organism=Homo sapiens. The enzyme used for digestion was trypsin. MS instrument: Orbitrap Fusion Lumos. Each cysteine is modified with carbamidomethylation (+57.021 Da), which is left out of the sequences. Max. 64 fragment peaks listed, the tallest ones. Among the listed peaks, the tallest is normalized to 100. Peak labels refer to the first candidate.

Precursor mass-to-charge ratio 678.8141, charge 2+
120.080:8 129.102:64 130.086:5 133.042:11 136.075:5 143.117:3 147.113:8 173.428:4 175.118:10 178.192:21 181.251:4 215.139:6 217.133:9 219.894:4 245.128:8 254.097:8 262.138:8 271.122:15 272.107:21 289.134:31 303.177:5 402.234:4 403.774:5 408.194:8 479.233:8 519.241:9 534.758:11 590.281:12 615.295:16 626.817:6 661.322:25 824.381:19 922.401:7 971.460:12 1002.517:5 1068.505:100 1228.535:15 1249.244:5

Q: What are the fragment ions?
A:
| m/z | ion |
|---|---|
| 147.113 | y1 +K |
| 262.138 | y2 +D |
| 519.241 | y4 +EQ |
| 590.281 | y5 +A |
| 661.322 | y6 +A |
| 824.381 | y7 +Y |
| 971.460 | y8 +F |
| 1068.505 | y9 +P |
| 534.758 | y9++ |
| 1228.535 | y10 +C |
| 289.134 | b2 +KC |
| 129.102 | y1-H2O |
| 130.086 | y1-NH3 |
| 271.122 | b2-H2O |
| 272.107 | b2-NH3 |
| 217.133 | internal PF-CO |
| 245.128 | internal PF |
| 408.194 | internal PFY |
| 479.233 | internal PFYA |
| 120.080 | imm. F |
| 133.042 | imm. C(cam) |
| 136.075 | imm. Y |

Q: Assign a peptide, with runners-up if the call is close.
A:
* KCPFYAAEQDK [almost certain, 99%]

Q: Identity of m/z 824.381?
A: The peak at m/z 824.381 belongs to y7, i.e. the last 7 residues (YAAEQDK), charge 1+.

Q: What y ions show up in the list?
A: y1, y2, y4, y5, y6, y7, y8, y9 and y10.

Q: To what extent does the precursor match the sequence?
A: The m/z should be 678.8163 in theory, so the error is -3.2 ppm.

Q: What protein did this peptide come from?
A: Heme oxygenase 2 (HMOX2, P30519), residues 264 to 274.